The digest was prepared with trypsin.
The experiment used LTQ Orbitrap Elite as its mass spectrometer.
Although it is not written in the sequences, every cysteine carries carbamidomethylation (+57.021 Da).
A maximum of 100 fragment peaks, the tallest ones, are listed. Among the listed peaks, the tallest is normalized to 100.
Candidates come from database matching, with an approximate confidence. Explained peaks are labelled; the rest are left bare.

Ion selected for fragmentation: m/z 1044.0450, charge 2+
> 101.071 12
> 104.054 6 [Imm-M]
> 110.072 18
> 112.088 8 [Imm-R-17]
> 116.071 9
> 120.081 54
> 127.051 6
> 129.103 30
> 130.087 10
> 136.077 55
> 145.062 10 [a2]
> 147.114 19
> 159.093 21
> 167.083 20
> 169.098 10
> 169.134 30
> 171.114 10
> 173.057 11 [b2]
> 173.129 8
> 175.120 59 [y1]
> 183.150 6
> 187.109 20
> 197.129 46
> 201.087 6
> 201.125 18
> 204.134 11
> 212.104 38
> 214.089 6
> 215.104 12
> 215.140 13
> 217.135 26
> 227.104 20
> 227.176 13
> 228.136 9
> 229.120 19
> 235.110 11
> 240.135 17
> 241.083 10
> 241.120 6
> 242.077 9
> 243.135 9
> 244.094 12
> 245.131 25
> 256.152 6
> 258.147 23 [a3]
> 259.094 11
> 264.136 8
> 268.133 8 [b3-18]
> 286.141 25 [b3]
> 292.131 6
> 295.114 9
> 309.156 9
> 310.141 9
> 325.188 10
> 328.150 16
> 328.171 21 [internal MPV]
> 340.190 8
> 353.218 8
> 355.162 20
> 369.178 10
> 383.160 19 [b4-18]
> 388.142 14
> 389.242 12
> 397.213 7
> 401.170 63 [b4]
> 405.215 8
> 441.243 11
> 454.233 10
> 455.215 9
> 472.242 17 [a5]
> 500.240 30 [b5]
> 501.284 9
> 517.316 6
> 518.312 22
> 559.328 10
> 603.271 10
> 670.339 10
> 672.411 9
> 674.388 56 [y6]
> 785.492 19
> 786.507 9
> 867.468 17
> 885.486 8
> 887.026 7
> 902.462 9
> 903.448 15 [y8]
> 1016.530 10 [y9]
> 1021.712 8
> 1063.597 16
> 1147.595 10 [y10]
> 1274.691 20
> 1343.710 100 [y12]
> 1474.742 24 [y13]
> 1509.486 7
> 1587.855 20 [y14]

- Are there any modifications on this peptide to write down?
  Modifications to report: none.

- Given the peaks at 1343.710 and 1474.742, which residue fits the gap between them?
  For a gap of 131.032, the match is methionine (M), with residue mass 131.040.

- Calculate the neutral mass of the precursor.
  First m/z − 1.00728, then × 2: 2086.075 Da.

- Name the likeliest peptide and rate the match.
  - DGLDVLMPVMINDASLLDR | 0.99

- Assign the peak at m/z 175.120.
  That peak, m/z 175.120, is y1: the last residue (R), charge 1+.

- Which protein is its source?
  urocanate hydratase (CSKR_102215, A0A419PFN1, Clonorchis sinensis), residues 675 to 693; number of other genes with the same peptide: 1.